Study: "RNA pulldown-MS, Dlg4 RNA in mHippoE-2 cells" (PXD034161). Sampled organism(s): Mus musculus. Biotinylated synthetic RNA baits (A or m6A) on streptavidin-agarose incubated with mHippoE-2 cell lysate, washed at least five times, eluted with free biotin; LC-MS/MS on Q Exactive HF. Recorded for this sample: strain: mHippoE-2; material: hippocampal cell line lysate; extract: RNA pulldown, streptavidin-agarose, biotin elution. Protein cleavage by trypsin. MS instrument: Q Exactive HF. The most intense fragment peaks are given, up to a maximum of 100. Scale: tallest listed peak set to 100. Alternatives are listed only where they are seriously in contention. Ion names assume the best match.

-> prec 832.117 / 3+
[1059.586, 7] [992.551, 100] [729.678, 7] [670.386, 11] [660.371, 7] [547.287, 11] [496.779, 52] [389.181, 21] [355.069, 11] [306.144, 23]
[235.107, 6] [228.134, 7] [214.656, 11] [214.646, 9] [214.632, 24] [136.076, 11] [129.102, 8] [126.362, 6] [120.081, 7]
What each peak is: 670.386 y6, 992.551 y9 +PPQ, 496.779 y9 2+, 1059.586 y19 2+, 235.107 b2 +AY, 306.144 b3 +A, 547.287 b6 +ALG, 660.371 b7 +L, 129.102 y1-H2O, 228.134 int QV, 389.181 int PYQ, 136.076 immonium Y
Ranked matches:
- AYAALGLPYQVNQIPPQPQVQAK | fairly confident, 90%
Mods: none | Molecular formula: C115H180N30O32 | Calculated mass: 2493.3380 Da | Bond coverage: 7 of 22 | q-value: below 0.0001 | From protein: Histone acetyltransferase p300 (Ep300, B2RWS6) | Observed mass: 2493.329 Da | Residues the ladder does not order: A1-Y2, L5-G6, P8-I14, P15-Q17, P18-K23